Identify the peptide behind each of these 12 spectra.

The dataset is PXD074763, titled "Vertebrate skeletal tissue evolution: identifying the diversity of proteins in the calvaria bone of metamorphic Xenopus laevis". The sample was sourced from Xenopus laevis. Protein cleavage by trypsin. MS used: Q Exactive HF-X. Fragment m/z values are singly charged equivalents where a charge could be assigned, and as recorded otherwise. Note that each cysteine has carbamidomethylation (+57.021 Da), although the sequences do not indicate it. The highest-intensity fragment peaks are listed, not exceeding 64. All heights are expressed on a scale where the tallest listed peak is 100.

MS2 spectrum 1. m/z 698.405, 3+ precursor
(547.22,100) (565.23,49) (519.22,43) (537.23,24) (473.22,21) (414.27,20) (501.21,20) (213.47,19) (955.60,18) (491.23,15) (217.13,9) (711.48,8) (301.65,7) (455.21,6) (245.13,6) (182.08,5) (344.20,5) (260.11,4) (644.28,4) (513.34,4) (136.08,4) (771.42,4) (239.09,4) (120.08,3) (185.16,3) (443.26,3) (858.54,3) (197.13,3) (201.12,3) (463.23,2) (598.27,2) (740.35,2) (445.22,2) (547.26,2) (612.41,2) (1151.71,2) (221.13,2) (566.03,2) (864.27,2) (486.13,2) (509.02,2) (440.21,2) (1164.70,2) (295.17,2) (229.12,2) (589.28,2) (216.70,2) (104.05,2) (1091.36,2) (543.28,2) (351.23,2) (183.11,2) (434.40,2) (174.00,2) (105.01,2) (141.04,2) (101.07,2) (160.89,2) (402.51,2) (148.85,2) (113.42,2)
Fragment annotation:
immonium F 120.08
a2 201.12
b2 229.12
y4 414.27
y5 513.34
y6 612.41
y7 711.48
b8-H2O 740.35
y8 858.54
y9 955.60
y11 1151.71
Interpretation: EVTVGANSALPVPFVVVPIGK
Assignment confidence: probable, 90%
Bonds covered: 8 of 20

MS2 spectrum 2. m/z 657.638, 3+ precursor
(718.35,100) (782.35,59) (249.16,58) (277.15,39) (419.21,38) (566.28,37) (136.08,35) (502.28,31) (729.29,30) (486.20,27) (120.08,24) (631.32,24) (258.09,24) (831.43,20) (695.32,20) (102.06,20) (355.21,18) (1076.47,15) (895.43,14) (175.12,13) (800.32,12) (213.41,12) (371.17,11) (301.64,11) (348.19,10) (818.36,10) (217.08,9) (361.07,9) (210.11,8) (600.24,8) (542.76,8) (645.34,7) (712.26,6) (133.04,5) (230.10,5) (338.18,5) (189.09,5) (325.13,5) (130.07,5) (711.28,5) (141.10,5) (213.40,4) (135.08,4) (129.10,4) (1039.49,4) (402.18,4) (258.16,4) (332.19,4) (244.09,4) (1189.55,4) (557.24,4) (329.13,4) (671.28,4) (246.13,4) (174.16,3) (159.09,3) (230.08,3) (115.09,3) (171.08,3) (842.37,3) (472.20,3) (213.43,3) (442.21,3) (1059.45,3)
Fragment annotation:
immonium E 102.06
immonium F 120.08
immonium C(cam) 133.04
immonium Y 136.08
y1 175.12
internal SE-CO 189.09
y3(2+) 210.11
internal SE 217.08
internal DN 230.08
internal PC-CO 230.10
internal NE 244.09
a2 249.16
internal PC 258.09
b2 277.15
internal APC 329.13
b3 348.19
y3-CH4SO 355.21
internal PCL 371.17
y3-NH3 402.18
y3 419.21
internal IAPC 442.21
internal LDNE 472.20
internal PCLD 486.20
y4-CH4SO 502.28
y4 566.28
internal PCLDN 600.24
y5-CH4SO 631.32
y5 695.32
y6-CH4SO 718.35
internal PCLDNE 729.29
y6 782.35
y7-CH4SO 831.43
y7 895.43
b9-NH3 1059.45
b9 1076.47
b10 1189.55
Interpretation: YIAPCLDNELSEFPM[+15.9949]R
Assignment confidence: confident, 99%
Bonds covered: 8 of 15

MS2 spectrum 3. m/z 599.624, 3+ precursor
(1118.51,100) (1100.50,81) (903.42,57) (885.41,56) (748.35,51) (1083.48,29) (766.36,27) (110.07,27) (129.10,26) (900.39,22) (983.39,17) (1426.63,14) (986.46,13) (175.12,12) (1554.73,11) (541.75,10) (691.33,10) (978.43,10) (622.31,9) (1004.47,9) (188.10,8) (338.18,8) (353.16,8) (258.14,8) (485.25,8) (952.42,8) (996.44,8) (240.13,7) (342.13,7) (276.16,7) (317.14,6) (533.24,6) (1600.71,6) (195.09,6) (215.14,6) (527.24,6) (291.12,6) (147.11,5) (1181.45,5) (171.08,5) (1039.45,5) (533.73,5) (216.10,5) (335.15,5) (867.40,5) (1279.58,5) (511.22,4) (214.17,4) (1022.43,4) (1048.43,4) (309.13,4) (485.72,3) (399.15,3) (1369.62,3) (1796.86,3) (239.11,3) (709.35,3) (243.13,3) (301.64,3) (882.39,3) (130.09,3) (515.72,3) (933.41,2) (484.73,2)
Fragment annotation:
y1-H2O 129.10
y1-NH3 130.09
y1 147.11
a2 215.14
b2 243.13
y2-H2O 258.14
y2 276.16
y5-H2O 527.24
y8-H2O 882.39
y8 900.39
y12 1369.62
y13 1426.63
y14 1554.73
prec 1796.86
Interpretation: LEKGPDEKPEEGPDEK
Assignment confidence: probable, 90%
Bonds covered: 6 of 15

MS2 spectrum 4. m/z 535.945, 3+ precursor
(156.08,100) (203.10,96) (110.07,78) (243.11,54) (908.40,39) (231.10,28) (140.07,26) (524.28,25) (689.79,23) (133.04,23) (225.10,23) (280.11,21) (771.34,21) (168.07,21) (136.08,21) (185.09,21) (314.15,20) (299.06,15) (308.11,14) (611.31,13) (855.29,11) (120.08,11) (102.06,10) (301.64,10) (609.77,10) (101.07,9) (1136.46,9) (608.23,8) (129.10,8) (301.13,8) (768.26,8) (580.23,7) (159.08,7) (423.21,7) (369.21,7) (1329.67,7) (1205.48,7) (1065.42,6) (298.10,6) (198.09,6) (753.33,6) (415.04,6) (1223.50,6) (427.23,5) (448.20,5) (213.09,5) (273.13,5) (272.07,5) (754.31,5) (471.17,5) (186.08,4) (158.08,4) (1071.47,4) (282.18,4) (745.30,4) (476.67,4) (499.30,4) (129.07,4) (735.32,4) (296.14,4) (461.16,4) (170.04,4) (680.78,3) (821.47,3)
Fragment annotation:
immonium E 102.06
immonium H 110.07
immonium F 120.08
immonium Y 136.08
y4 499.30
y7 821.47
y11 1329.67
Interpretation: IYEMTFGHKPNLR
Assignment confidence: probable, 90%
Bonds covered: 3 of 12

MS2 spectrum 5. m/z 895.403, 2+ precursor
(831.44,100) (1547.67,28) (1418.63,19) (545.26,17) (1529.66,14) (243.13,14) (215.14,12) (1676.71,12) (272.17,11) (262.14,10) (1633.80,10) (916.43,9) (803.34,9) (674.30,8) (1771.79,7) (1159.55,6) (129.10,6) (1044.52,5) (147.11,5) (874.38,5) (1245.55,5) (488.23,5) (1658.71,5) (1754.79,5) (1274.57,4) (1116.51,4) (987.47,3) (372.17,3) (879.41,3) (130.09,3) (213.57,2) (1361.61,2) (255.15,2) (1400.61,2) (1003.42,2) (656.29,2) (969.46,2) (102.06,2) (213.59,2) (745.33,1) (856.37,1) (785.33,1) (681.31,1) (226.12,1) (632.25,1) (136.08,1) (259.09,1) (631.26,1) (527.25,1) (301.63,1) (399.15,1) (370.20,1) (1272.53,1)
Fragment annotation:
immonium E 102.06
y1-H2O 129.10
y1-NH3 130.09
y1 147.11
a2 215.14
b2 243.13
internal EE 259.09
y2 262.14
b3 372.17
internal GPED 399.15
y4 488.23
y5-H2O 527.25
y5 545.26
b6 631.26
y6-H2O 656.29
y6 674.30
y12(2+) 681.31
y7-H2O 785.33
y7 803.34
b8-H2O 856.37
b8 874.38
y8 916.43
b9-H2O 969.46
b9 987.47
y9 1044.52
b10 1116.51
y10 1159.55
b11 1245.55
y11 1274.57
y12 1361.61
y13-H2O 1400.61
y13 1418.63
y14-H2O 1529.66
y14 1547.67
y15-H2O 1658.71
y15 1676.71
Interpretation: LEEGSDDKLEEGPEDK
Assignment confidence: confident, 99%
Bonds covered: 14 of 15

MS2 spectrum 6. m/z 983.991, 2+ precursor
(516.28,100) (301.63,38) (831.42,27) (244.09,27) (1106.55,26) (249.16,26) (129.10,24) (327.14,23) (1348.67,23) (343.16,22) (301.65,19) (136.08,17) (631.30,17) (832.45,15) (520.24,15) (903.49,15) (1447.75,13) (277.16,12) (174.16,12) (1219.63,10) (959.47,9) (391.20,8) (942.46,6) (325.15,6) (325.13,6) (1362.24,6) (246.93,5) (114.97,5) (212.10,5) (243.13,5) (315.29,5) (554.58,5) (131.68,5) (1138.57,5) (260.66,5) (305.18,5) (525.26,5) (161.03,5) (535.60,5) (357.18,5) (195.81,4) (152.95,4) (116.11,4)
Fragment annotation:
y1-H2O 129.10
immonium Y 136.08
internal PN 212.10
internal EL 243.13
internal NE 244.09
a2 249.16
b2 277.16
y3 305.18
internal NEV-H2O 325.15
internal NEV 343.16
internal LNE 357.18
b3 391.20
y5 516.28
b4 520.24
y6 631.30
y8 831.42
y9-NH3 942.46
y9 959.47
y10 1106.55
y11 1219.63
y12 1348.67
y13 1447.75
Interpretation: YLNEVELFQSIDPNASK
Assignment confidence: confident, 99%
Bonds covered: 11 of 16

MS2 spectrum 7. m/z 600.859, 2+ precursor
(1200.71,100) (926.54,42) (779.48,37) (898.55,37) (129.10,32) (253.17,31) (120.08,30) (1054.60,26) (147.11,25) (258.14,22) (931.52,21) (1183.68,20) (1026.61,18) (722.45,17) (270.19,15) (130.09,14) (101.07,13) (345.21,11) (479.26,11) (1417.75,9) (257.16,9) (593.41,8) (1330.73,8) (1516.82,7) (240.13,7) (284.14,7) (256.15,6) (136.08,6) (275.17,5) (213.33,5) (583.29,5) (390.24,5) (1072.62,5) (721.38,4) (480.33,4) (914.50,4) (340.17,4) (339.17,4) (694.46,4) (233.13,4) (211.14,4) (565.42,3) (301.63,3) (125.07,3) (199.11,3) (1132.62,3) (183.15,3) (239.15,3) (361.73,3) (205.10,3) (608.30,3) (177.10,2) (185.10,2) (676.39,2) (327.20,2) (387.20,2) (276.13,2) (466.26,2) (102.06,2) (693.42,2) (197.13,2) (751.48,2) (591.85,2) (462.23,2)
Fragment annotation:
immonium Q 101.07
immonium E 102.06
immonium F 120.08
y1-H2O 129.10
y1-NH3 130.09
y1 147.11
internal GF-CO 177.10
internal PI-CO 183.15
internal GF 205.10
internal PI 211.14
b2-NH3 253.17
y2-H2O 257.16
y2-NH3 258.14
b2 270.19
y2 275.17
internal FQ 276.13
b6(2+) 361.73
b7(2+) 390.24
y4-NH3 462.23
y8(2+) 466.26
y4 479.26
b4 480.33
a5 565.42
prec-H2O(2+) 591.85
b5 593.41
y5 608.30
a6 694.46
y6 721.38
b6 722.45
a7 751.48
b7 779.48
a8 898.55
y8-NH3 914.50
b8 926.54
y8 931.52
a9 1026.61
b9 1054.60
prec 1200.71
Interpretation: IRPILEGFQK
Assignment confidence: confident, 99%
Bonds covered: 7 of 9

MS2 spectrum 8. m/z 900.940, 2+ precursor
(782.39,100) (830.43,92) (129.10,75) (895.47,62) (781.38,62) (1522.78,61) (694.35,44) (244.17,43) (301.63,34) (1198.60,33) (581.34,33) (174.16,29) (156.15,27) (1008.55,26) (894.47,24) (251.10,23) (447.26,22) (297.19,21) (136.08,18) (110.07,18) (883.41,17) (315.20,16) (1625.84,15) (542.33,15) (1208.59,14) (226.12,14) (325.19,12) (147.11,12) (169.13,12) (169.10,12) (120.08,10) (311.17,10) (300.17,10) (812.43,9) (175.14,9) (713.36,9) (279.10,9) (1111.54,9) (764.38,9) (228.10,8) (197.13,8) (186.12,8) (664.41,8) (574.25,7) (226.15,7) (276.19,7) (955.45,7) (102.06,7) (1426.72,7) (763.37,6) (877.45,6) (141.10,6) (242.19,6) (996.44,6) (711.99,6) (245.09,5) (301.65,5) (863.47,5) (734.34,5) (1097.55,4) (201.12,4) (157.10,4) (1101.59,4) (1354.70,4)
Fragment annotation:
immonium H 110.07
y1-H2O 129.10
immonium Y 136.08
y1 147.11
internal PAG 226.12
y2-H2O 226.15
y2 244.17
a2 251.10
b2 279.10
y3-H2O 297.19
y3 315.20
internal PAGV 325.19
y6 664.41
y13(2+) 713.36
y9 1097.55
y10 1198.60
y12 1354.70
y14 1522.78
Interpretation: DYPAGVTCSWHIVAPK
Assignment confidence: confident, 99%
Bonds covered: 9 of 15

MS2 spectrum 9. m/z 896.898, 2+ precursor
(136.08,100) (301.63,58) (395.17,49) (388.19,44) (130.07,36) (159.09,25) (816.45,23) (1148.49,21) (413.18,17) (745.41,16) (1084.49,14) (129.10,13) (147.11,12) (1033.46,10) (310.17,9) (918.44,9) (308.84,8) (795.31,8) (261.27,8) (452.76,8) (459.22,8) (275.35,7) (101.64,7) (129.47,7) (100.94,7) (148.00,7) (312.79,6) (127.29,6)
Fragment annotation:
y1-H2O 129.10
immonium Y 136.08
y1 147.11
immonium W 159.09
y2 310.17
b3 388.19
b4 459.22
y7 918.44
y8 1033.46
y9-CH4SO 1084.49
y9 1148.49
Interpretation: [-17.0265]-QIYAWDDGYQM[+15.9949]IYK
Assignment confidence: confident, 99%
Bonds covered: 7 of 13

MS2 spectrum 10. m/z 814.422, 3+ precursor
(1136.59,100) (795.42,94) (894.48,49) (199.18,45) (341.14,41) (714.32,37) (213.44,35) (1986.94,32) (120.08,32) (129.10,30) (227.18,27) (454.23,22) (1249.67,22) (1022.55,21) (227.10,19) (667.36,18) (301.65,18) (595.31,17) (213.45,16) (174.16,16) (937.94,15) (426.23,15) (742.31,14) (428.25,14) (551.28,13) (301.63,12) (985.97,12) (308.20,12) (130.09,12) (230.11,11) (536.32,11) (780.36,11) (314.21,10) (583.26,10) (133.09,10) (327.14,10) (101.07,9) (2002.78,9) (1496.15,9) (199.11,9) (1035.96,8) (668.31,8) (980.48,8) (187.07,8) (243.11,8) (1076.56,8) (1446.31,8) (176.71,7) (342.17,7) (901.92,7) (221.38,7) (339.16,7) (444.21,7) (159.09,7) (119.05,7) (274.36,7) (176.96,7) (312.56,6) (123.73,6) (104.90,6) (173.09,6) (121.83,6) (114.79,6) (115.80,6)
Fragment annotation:
immonium Q 101.07
immonium F 120.08
a2 199.18
b2 227.18
b3 314.21
internal VDTQ 444.21
y4 536.32
y5 667.36
y6 795.42
y7 894.48
y8 1022.55
y9 1136.59
y10 1249.67
Interpretation: LLSYVDTQGNTINQVQMTFLR
Assignment confidence: probable, 90%
Bonds covered: 9 of 20

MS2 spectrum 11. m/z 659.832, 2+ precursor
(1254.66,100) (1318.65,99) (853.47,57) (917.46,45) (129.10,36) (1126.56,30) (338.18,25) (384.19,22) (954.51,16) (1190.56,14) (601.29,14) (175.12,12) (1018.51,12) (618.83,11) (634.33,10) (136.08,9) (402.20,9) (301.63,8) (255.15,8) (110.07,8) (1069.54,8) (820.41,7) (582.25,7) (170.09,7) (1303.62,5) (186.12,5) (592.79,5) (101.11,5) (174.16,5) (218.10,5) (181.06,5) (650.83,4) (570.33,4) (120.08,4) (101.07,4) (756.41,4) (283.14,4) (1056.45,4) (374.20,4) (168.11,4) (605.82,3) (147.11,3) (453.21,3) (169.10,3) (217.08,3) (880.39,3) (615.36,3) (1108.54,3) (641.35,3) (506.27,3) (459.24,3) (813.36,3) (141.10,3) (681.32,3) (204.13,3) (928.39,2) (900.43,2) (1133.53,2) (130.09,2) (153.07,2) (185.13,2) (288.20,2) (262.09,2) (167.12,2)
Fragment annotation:
immonium Q 101.07
a1 101.11
b2-H2O 168.11
b2-NH3 169.10
y1 175.12
b2 186.12
b3-H2O 283.14
y2 288.20
a4 374.20
b4-H2O 384.19
b4 402.20
y7(2+) 459.24
y4 506.27
y5-CH4SO 570.33
y5 634.33
prec-H2O(2+) 650.83
y6-CH4SO 756.41
y6 820.41
y7-CH4SO 853.47
y7 917.46
y8-CH4SO 954.51
y8 1018.51
y9-CH4SO 1069.54
y10-CH4SO 1126.56
y9 1133.53
y10 1190.56
prec 1318.65
Interpretation: KGDTPWQAM[+15.9949]LR
Assignment confidence: confident, 99%
Bonds covered: 9 of 10

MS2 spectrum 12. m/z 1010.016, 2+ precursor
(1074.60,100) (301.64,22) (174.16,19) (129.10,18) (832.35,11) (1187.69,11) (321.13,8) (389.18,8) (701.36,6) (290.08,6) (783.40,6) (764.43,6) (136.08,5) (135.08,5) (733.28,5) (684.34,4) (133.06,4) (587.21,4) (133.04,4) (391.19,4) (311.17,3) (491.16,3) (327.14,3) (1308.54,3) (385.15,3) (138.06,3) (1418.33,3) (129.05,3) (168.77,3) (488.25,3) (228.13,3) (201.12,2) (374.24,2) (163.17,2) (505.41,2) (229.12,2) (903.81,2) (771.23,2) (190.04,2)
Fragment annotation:
y1-H2O 129.10
immonium C(cam) 133.04
immonium Y 136.08
a2 201.12
internal NL 228.13
b2 229.12
internal EC 290.08
internal PNV 311.17
y3 374.24
internal CESN 491.16
b5-H2O 587.21
y7 764.43
b7 832.35
y10 1074.60
y11 1187.69
Interpretation: VECESNLIPNVGGYLVQK
Assignment confidence: probable, 90%
Bonds covered: 5 of 17